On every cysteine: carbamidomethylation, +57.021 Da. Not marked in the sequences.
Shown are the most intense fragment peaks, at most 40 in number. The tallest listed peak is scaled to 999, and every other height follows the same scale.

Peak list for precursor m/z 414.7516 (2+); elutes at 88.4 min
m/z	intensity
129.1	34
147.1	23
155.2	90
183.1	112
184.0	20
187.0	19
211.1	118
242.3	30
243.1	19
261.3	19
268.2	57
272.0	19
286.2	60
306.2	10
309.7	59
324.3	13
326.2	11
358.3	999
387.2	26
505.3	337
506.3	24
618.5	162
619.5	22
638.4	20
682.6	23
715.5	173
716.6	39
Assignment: IPLPFGGK (prob. 99%)
Mods: none; Monoisotopic mass: 827.4905 Da; Cleavages seen: 5 of 7; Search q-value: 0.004; Protein match: Apolipoprotein B-100 (APOB, P04114); Protein's organism: Homo sapiens; Measured neutral mass: 827.489 Da; Termini: one end was not made by the enzyme; Order taken from the database: P4-F5
Ion assignments: 129.1 [y1-H2O] | 147.1 [y1] | 183.1 [a2] | 211.1 [b2] | 261.3 [y3] | 309.7 [y6²⁺] | 324.3 [b3] | 358.3 [y7²⁺] | 505.3 [y5] | 506.3 [y5 iso1] | 618.5 [y6] | 619.5 [y6 iso1] | 682.6 [b7] | 715.5 [y7] | 716.6 [y7 iso1]

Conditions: The sample is from Homo sapiens. Conditions of this sample: material: blood plasma, immunodepleted of 14 abundant proteins. Enzyme used for proteolysis: trypsin. Fragmentation was carried out by CID, with LTQ Orbitrap Elite as the instrument. Fragment tolerance: 0.5 m/z.